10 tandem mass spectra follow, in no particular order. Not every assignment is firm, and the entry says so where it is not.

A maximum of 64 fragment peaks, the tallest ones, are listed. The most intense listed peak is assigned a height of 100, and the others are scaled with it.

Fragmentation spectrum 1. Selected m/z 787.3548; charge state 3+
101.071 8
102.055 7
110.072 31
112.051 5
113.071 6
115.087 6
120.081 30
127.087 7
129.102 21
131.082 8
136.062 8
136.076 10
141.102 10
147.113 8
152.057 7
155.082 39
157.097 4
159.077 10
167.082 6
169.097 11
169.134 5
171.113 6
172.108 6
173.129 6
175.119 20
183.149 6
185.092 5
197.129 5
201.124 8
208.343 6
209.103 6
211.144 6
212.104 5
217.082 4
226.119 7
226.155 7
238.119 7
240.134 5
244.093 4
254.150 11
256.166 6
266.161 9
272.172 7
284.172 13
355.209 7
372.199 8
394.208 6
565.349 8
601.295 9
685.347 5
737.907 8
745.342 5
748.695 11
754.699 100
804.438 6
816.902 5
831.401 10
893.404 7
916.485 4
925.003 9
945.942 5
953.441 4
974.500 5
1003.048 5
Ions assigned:
175.119  y(1) +R
201.124  b(2) +IS
601.295  b(5) +RED
893.404  b(7) +YE
816.902  b(14)²⁺
945.942  b(16)²⁺ +EE
372.199  y(4)-H3PO4
685.347  y(13)-H3PO4²⁺
831.401  y(15)-H3PO4²⁺
953.441  y(17)-H3PO4²⁺
173.129  a(2)
754.699  p-H3PO4³⁺
101.071  Q immonium
102.055  E immonium
136.076  Y immonium
Sequence: ISREDYEVGAQLRDEEAGS(ph)R
ID confidence: 0.90
Theoretical neutral mass: 2359.0441 Da
Precursor neutral mass: 2359.043 Da

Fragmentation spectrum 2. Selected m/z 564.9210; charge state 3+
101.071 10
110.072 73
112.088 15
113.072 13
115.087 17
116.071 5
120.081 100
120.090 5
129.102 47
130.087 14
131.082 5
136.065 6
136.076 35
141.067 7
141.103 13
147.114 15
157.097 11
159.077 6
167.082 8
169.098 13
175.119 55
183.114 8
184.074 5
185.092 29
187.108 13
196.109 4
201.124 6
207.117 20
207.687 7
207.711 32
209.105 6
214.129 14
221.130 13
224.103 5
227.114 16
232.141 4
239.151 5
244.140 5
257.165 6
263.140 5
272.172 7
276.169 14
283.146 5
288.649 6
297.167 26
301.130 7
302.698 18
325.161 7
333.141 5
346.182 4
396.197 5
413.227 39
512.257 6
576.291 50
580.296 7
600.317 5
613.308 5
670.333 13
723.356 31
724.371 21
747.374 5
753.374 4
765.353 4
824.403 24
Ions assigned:
175.119  y(1) +R
276.169  y(2) +T
413.227  y(3) +H
207.117  y(3)²⁺
576.291  y(4) +Y
288.649  y(4)²⁺
723.356  y(5) +F
824.403  y(6) +T
214.129  b(2) +RG
396.197  y(3)-NH3
297.167  b(3)-H3PO4
512.257  b(6)-H3PO4
613.308  b(7)-H3PO4
670.333  b(8)-H3PO4
131.082  int(GT-CO)
141.067  int(GT-H2O)
159.077  int(GT)
301.130  int(YH)
110.072  H immonium
112.088  R-NH3 immonium
120.081  F immonium
136.076  Y immonium
Sequence: RGT(ph)GTGTGTTFYHTR
ID confidence: 0.50
Also possible: RGTGT(ph)GTGTTFYHTR (0.25); RGTGTGT(ph)GTTFYHTR (0.15)
Precursor neutral mass: 1691.741 Da

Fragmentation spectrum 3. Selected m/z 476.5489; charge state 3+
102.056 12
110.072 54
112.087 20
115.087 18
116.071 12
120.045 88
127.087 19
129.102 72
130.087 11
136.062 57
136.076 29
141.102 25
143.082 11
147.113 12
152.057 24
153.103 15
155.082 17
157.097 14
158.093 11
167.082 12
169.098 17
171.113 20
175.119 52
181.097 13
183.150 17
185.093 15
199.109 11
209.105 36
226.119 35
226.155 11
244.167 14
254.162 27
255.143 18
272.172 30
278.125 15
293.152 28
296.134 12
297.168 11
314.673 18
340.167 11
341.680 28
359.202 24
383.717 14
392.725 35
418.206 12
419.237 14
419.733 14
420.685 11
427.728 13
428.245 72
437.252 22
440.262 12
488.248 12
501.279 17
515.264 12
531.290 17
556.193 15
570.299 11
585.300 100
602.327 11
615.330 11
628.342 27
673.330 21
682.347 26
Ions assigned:
175.119  y(1) +R
272.172  y(2) +P
359.202  y(3) +S
488.248  y(4) +E
585.300  y(5) +P
293.152  y(5)²⁺
682.347  y(6) +P
341.680  y(6)²⁺
427.728  y(8)²⁺ +AT
209.105  b(2) +HA
158.093  y(1)-NH3
254.162  y(2)-H2O
255.143  y(2)-NH3
278.125  b(3)-H3PO4
556.193  b(5)-H2O
102.056  E immonium
110.072  H immonium
112.087  R-NH3 immonium
Sequence: HAS(ph)PTATPPESPR
ID confidence: 0.35
Also possible: HASPTAT(ph)PPESPR (0.30); HASPT(ph)ATPPESPR (0.30)
Precursor neutral mass: 1426.625 Da

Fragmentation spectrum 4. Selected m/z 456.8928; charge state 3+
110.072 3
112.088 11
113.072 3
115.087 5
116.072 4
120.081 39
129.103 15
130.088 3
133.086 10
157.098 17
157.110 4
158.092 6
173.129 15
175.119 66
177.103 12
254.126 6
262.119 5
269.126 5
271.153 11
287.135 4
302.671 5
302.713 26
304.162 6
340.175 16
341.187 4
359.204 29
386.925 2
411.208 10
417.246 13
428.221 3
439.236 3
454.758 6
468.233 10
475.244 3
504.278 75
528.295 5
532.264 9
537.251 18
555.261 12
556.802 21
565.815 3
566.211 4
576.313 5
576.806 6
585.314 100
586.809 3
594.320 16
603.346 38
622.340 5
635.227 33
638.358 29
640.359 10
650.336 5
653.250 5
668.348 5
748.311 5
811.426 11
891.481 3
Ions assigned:
175.119  y(1) +R
304.162  y(2) +E
417.246  y(3) +I
504.278  y(4) +S
603.346  y(5) +V
271.153  b(2) +RN
566.211  b(5) +S(ph)AG
157.110  y(1)-H2O
158.092  y(1)-NH3
287.135  y(2)-NH3
254.126  b(2)-NH3
340.175  b(3)-H3PO4
411.208  b(4)-H3PO4
468.233  b(5)-H3PO4
555.261  b(6)-H3PO4
635.227  b(6)-H2O
668.348  b(7)-H3PO4
748.311  b(7)-H2O
112.088  R-NH3 immonium
Sequence: RNS(ph)AGSIVSIER
ID confidence: 0.99
Theoretical neutral mass: 1367.6558 Da
Precursor neutral mass: 1367.657 Da

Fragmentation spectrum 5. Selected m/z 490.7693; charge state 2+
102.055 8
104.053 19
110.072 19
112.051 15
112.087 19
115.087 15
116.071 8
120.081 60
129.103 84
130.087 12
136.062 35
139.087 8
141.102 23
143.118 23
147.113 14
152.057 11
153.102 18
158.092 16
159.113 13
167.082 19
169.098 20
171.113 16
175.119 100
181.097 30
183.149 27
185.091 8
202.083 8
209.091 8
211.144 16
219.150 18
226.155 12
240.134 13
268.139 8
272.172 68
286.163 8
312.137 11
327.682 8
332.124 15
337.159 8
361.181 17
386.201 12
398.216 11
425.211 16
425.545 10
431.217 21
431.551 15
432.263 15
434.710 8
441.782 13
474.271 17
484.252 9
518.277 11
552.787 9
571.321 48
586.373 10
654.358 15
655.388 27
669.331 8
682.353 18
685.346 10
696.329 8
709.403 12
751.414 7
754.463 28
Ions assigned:
175.119  y(1) +R
586.373  y(5)
158.092  y(1)-NH3
655.388  y(6)-H3PO4
754.463  y(7)-H3PO4
211.144  b(2)-NH3
441.782  p-H3PO4²⁺
112.087  R-NH3 immonium
Sequence: KVS(ph)VQLAR
ID confidence: 0.99
Theoretical neutral mass: 979.5216 Da
Precursor neutral mass: 979.524 Da

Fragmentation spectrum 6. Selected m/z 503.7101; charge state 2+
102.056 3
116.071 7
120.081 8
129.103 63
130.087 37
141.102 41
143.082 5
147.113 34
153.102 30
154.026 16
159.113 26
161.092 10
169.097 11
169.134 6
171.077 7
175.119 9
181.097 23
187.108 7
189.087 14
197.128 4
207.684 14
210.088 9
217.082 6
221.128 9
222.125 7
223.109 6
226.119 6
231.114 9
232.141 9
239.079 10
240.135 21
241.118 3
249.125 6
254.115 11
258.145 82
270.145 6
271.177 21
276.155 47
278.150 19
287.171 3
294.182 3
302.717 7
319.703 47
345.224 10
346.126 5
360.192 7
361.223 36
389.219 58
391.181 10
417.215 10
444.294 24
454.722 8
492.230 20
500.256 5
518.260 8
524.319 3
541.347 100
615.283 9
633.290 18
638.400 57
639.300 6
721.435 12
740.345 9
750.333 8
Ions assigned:
147.113  y(1) +K
276.155  y(2) +E
391.181  y(3) +D
492.230  y(4) +T
639.300  y(5) +F
740.345  y(6) +T
129.103  y(1)-H2O
130.087  y(1)-NH3
258.145  y(2)-H2O
169.097  b(2)-H3PO4
270.145  b(3)-H3PO4
417.215  b(4)-H3PO4
518.260  b(5)-H3PO4
633.290  b(6)-H3PO4
239.079  a(2)
454.722  p-H3PO4²⁺
346.126  int(TDE)
102.056  E immonium
120.081  F immonium
Sequence: S(ph)VTFTDEK
ID confidence: 0.95
Theoretical neutral mass: 1005.4056 Da
Precursor neutral mass: 1005.406 Da

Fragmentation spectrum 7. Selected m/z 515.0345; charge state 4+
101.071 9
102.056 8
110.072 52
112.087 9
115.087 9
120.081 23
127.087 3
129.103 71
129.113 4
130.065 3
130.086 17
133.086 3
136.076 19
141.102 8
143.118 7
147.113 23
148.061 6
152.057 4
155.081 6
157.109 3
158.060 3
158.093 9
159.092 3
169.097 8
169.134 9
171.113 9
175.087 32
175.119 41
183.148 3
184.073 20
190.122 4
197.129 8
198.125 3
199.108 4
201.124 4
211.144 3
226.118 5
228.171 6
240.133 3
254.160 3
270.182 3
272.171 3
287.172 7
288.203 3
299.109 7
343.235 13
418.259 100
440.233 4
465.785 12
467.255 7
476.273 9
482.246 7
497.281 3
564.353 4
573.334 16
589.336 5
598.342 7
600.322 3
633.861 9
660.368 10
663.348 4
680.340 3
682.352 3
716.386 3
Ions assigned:
147.113  y(1) +K
343.235  y(3) +PV
228.171  b(2) +VK
270.182  b(5)²⁺ +IPT
418.259  b(9)²⁺
129.103  y(1)-H2O
130.086  y(1)-NH3
598.342  y(12)-H3PO4²⁺
633.861  y(13)-H3PO4²⁺
211.144  b(2)-NH3
226.118  int(GPA)
240.133  int(PAA)
112.087  R-NH3 immonium
129.113  R immonium
Sequence: VKIPTGPAATSRPVS(ph)TAPVK
ID confidence: 0.40
Also possible: VKIPTGPAATSRPVST(ph)APVK (0.25); VKIPTGPAATS(ph)RPVSTAPVK (0.10); VKIPTGPAAT(ph)SRPVSTAPVK (0.10)
Precursor neutral mass: 2056.109 Da

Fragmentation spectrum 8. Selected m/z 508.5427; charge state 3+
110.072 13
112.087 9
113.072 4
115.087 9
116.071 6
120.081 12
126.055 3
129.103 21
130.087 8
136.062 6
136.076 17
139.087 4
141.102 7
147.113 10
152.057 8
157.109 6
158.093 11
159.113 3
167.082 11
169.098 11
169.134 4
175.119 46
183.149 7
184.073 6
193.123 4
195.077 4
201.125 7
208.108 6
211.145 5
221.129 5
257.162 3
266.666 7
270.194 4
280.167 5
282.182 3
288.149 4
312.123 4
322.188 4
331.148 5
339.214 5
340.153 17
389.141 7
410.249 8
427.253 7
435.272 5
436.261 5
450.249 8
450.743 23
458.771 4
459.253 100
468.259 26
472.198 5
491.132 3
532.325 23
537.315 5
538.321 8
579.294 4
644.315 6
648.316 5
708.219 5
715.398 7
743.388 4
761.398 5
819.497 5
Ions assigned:
175.119  y(1) +R
322.188  y(2) +F
435.272  y(3) +L
532.325  y(4) +P
266.666  y(4)²⁺
288.149  b(2) +RM
157.109  y(1)-H2O
158.093  y(1)-NH3
472.198  b(4)-H3PO4
112.087  R-NH3 immonium
120.081  F immonium
Sequence: RMS(ph)DSS(ph)PAPLFR
ID confidence: 0.55
Also possible: RMSDS(ph)S(ph)PAPLFR (0.35); RMS(ph)DS(ph)SPAPLFR (0.10)
Precursor neutral mass: 1522.606 Da

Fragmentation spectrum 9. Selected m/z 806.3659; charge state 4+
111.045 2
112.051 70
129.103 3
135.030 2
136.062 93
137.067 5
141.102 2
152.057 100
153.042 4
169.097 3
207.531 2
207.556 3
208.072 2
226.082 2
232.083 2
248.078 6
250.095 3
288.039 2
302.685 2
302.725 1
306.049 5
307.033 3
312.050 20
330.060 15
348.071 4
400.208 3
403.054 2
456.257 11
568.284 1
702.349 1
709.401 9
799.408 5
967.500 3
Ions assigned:
702.349  y(7)
799.408  y(8) +P
400.208  y(8)²⁺
967.500  y(10) +PA
Sequence: NNHQNGSSPS(ph)PPSSNTSKSPVAPAPAGNSTPR
ID confidence: 0.15
Also possible: NNHQNGSSPSPPSSNTSKS(ph)PVAPAPAGNSTPR (0.15); NNHQNGSS(ph)PSPPSSNTSKSPVAPAPAGNSTPR (0.15)
Precursor neutral mass: 3221.434 Da

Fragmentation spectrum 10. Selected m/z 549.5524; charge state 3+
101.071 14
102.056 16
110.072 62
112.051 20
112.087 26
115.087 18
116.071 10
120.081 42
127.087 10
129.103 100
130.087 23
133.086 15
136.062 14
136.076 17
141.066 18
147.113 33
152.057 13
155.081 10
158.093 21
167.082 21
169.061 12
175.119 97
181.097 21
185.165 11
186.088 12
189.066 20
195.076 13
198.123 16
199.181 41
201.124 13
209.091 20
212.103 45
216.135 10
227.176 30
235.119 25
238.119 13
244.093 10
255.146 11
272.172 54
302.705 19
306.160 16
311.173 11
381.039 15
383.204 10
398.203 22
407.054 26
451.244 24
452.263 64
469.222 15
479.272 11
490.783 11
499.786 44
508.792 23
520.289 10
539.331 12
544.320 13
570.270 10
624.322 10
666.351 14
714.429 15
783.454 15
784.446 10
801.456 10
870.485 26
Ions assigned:
175.119  y(1) +R
306.160  y(2) +M
469.222  y(3) +Y
235.119  y(3)²⁺
570.270  y(4) +T
186.088  b(2) +AN
169.061  b(2)-NH3
158.093  a(2)
255.146  a(3)
110.072  H immonium
112.087  R-NH3 immonium
120.081  F immonium
136.076  Y immonium
Sequence: ANPHFS(ph)DNNTYMR
ID confidence: 0.90
Theoretical neutral mass: 1645.6345 Da
Precursor neutral mass: 1645.635 Da

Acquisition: The biological source of the sample is Neurospora crassa. Digested with trypsin. Instrument of acquisition: Q Exactive.